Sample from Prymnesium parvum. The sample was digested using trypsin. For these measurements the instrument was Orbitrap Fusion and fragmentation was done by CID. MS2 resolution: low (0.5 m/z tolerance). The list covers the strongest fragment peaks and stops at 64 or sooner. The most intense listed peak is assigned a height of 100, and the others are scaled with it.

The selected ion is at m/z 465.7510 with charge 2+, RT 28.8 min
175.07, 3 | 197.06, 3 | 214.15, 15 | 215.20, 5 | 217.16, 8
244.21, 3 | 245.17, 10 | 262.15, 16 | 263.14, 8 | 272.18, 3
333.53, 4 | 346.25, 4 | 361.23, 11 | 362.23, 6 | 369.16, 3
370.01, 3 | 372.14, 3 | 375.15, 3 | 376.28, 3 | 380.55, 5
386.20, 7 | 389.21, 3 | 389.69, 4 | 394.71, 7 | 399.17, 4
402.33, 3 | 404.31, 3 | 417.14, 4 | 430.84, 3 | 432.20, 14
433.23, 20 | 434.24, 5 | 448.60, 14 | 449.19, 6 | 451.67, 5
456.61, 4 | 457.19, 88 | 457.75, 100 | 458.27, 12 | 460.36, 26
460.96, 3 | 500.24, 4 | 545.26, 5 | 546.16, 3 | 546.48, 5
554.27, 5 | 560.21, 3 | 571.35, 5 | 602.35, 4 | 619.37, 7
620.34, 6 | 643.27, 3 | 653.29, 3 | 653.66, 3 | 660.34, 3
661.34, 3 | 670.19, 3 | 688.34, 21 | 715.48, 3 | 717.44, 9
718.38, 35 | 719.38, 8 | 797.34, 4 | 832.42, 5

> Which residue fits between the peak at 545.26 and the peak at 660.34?
The residue matching the gap of 115.08 is aspartate (D), residue mass 115.03.

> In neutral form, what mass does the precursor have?
First m/z − 1.00728, then × 2: 929.487 Da.

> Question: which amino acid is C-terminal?
Residue: arginine (R).

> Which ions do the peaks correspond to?
175.07 (y_1 +R), 262.15 (y_2 +S), 361.23 (y_3 +V), 432.20 (y_4 +A), 545.26 (y_5 +L), 660.34 (y_6 +D), 717.44 (y_7 +G), 214.15 (b_2 +VN), 386.20 (b_4 +GD), 244.21 (y_2-18), 245.17 (y_2-17), 197.06 (b_2-17), 369.16 (b_4-17), 457.19 (precursor-18^2)

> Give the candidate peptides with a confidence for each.
  VNGDLAVSR 0.99

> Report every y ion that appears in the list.
y1, y2, y3, y4, y5, y6 and y7.